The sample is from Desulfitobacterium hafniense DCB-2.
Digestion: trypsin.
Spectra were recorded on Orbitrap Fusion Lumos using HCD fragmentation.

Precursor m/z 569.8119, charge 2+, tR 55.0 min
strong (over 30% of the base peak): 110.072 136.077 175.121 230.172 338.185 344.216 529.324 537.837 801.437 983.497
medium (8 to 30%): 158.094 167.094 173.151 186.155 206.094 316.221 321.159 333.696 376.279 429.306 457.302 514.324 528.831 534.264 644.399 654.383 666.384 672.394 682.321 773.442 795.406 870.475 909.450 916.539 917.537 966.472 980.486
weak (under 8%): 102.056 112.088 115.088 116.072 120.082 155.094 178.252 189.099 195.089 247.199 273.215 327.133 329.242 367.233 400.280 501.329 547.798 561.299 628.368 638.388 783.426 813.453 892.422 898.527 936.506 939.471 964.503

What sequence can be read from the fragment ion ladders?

The 2+ precursor at m/z 569.8119 corresponds to a neutral mass of 1137.609 Da.

Reading the y ions from the C-terminus, with water plus a proton (19.018) as the start:
y1 175.121: +156.103 = R
y2 338.185: +163.064 = Y
y(n) 682.321: +344.136 = a stretch of undetermined residues
y(n) 795.406: +113.085 = L/I
Step from the final y ion to the whole peptide (MH+): 343.21 = N with the terminal +229.16

b series from the N-terminal end, starting value H+ (1.007):
b1 344.216: +343.209 = N with the terminal +229.16
b2 457.302: +113.086 = L/I
b3 514.324: +57.022 = G
b5 672.394: +158.070 = a mass that would fit A + S, or G + T
b6 801.437: +129.043 = E
b7 964.503: +163.066 = Y
Last b ion to whole peptide (MH+, less water): 156.10 = R

Putting the steps together: [TMT6plex]-NLG(158.070 Da)EYR. This is not a full sequence. Any L could be I.

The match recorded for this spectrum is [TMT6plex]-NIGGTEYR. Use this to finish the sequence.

- GT: calculated 158.069, observed 158.070
The whole peptide comes to 1137.598 Da, against 1137.609 measured.

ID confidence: confident, 99%
Labelled peaks:
102.06: Imm-E
112.09: Imm-R-NH3
136.08: Imm-Y
158.09: y1-NH3
175.12: y1
230.17: tag ion
316.22: a1
321.16: y2-NH3
338.19: y2
344.22: b1
429.31: a2
457.30: b2
514.32: b3
561.30: p-NH3++
644.40: a5
654.38: b5-H2O
672.39: b5
682.32: y6
773.44: a6
783.43: b6-H2O
795.41: y7
801.44: b6
936.51: a7
964.50: b7